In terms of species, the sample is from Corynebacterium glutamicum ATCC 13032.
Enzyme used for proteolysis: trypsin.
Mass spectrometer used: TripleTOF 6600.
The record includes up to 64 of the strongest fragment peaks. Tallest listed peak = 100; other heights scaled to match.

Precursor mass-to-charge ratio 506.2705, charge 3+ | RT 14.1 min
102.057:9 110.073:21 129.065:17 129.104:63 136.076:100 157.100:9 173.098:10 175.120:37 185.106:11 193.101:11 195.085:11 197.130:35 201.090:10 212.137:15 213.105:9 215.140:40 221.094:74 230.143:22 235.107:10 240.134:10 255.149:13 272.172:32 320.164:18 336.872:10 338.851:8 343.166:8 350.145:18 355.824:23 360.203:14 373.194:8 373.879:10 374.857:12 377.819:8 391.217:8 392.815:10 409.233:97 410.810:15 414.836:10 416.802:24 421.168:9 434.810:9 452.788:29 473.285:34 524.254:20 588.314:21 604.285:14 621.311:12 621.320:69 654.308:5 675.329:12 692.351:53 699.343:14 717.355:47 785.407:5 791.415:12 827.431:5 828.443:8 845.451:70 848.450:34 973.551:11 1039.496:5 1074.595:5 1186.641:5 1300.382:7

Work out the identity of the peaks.
y1 (175.120); y3 (360.203); y4 (473.285); y5 (588.314); y6 (717.355); y7 (845.451); y8 (973.551); y9 (1074.595); y6-H2O (699.343); a2 (215.140)

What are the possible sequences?
EIAETKKEDLNAR, firm

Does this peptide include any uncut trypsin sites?
Missed cleavages: 2; C-terminal to K6 and K7.